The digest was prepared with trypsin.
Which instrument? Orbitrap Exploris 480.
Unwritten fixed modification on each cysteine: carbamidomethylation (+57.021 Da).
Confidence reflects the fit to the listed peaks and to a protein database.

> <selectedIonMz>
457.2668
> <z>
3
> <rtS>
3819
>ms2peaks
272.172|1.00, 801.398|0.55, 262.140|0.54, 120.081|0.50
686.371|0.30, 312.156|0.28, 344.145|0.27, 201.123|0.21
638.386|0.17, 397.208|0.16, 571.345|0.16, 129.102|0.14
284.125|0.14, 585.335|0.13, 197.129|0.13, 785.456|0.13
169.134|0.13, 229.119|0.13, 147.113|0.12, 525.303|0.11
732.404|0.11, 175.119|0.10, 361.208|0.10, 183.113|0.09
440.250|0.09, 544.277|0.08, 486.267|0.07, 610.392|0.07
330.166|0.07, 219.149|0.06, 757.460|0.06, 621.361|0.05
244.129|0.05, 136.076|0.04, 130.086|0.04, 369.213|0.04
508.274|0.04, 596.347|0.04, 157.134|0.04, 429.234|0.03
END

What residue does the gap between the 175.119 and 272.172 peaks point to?
Gap 97.053: proline (P), residue mass 97.053.

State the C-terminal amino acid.
The residue is arginine (R).

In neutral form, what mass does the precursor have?
Computed: 1368.779 Da. Method: (m/z − 1.00728) × 3.

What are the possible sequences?
KLPDALFVVDPR, very strong

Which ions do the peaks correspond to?
y2	272.172
imm(F)	120.081
int(VDP)	312.156
b6	638.386
int(LPDA)	397.208
int(PDA)	284.125
y5	585.335
b7	785.456
b5	525.303
y6	732.404
y1	175.119
int(PDALF)	544.277
y4	486.267
a6	610.392
a7	757.460
b6-NH3	621.361
b5-NH3	508.274

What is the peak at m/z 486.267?
m/z 486.267 represents y4, namely the last 4 residues (VDPR), charge 1+.

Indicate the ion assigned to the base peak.
That's y2 at m/z 272.172, in other words the last 2 residues (PR), charge 1+.